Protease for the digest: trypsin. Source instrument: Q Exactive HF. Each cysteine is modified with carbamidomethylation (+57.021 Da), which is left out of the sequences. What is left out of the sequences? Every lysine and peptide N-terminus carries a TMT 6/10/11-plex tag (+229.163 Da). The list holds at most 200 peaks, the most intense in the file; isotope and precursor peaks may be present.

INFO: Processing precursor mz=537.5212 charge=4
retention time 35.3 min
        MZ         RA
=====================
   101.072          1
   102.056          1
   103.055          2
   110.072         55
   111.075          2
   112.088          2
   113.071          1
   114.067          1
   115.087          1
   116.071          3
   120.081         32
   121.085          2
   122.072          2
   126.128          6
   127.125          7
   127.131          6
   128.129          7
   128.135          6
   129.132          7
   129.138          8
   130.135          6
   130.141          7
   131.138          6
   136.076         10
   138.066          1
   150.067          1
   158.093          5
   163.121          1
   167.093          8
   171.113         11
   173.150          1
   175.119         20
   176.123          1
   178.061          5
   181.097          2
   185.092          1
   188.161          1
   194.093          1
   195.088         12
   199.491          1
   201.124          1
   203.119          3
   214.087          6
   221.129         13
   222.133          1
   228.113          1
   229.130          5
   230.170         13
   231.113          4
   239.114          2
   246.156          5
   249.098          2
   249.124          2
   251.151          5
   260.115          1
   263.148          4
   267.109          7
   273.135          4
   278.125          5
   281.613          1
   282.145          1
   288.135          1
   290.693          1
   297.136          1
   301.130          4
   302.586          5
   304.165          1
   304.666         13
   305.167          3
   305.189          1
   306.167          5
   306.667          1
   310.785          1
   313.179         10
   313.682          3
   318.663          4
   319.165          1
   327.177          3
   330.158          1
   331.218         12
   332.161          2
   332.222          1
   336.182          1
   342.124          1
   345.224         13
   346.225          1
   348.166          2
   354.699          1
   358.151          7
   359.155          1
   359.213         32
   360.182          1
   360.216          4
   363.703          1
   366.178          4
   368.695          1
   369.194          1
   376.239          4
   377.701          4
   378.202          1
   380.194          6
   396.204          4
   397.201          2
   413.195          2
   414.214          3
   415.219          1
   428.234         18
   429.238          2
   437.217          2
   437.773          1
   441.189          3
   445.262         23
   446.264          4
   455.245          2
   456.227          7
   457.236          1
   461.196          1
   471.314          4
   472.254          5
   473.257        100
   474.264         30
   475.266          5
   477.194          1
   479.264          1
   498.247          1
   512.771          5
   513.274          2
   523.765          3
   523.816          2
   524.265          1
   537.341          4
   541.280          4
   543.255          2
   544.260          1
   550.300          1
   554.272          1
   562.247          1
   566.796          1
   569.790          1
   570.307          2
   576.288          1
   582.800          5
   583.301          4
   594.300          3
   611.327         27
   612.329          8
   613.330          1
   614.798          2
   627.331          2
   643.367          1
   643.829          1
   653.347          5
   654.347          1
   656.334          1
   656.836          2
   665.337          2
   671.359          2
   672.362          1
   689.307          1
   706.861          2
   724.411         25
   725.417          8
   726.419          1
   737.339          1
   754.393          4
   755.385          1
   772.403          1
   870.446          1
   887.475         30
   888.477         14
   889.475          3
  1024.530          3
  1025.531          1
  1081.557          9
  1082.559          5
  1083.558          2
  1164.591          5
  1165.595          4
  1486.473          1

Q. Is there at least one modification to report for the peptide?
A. Yes, it is modified: oxidation on M7.

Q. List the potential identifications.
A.
1. ENPTTFM[Oxidation]GHYLHEVAR (confidence 0.99)

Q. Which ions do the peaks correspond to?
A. imm(E) at 102.056, imm(H) at 110.072, imm(H) M+1 at 111.075, imm(R-NH3) at 112.088, imm(F) at 120.081, imm(F) M+1 at 121.085, reporter at 126.128, reporter at 127.125, reporter at 127.131, reporter at 128.129, reporter at 128.135, reporter at 129.132, reporter at 129.138, reporter at 130.135, reporter at 130.141, reporter at 131.138, imm(Y) at 136.076, y1-NH3+ at 158.093, int GH-CO at 167.093, int VA at 171.113, y1+ at 175.119, y1+ M+1 at 176.123, int GH at 195.088, int TF-CO at 221.129, int TF-CO M+1 at 222.133, y2-NH3+ at 229.130, intact tag at 230.170, int TF-H2O at 231.113, int HE-CO at 239.114, y2+ at 246.156, int HE-H2O at 249.098, int TF at 249.124, int LH at 251.151, int HE at 267.109, int HY-CO at 273.135, int HY at 301.130, y5++ at 306.167, y5++ M+1 at 306.667, a1+ at 331.218, a1+ M+1 at 332.222, int M[Oxidation]GH at 342.124, y3+ at 345.224, y3+ M+1 at 346.225, int HEV-H2O at 348.166, int GHY at 358.151, int GHY M+1 at 359.155, b1+ at 359.213, b1+ M+1 at 360.216, int HEV at 366.178, int LHE at 380.194, int HYL at 414.214, int HYL M+1 at 415.219, int HEVA at 437.217, a2+ at 445.262, a2+ M+1 at 446.264, b2-H2O+ at 455.245, b2-NH3+ at 456.227, b2+ at 473.257, b2+ M+1 at 474.264, b2+ M+2 at 475.266, int LHEV at 479.264, y8++ at 512.771, y8++ M+1 at 513.274, y9++ at 541.280, int YLHE at 543.255, int YLHE M+1 at 544.260, b3+ at 570.307, y10-CH4SO++ at 582.800, y10-CH4SO++ M+1 at 583.301, y5-NH3+ at 594.300, y5+ at 611.327, y5+ M+1 at 612.329, y5+ M+2 at 613.330, y10++ at 614.798, a4+ at 643.367, b4-H2O+ at 653.347, b4-H2O+ M+1 at 654.347, b4+ at 671.359, b4+ M+1 at 672.362, y6+ at 724.411, y6+ M+1 at 725.417, y6+ M+2 at 726.419, b5-H2O+ at 754.393, b5-NH3+ at 755.385, b5+ at 772.403, y7-NH3+ at 870.446, y7+ at 887.475, y7+ M+1 at 888.477, y7+ M+2 at 889.475, y8+ at 1024.530, y8+ M+1 at 1025.531, y9+ at 1081.557, y9+ M+1 at 1082.559, y9+ M+2 at 1083.558, y10-CH4SO+ at 1164.591, y10-CH4SO+ M+1 at 1165.595

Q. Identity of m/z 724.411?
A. At m/z 724.411: y6+, corresponding to the last 6 residues (LHEVAR), charge 1+.

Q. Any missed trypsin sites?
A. None present.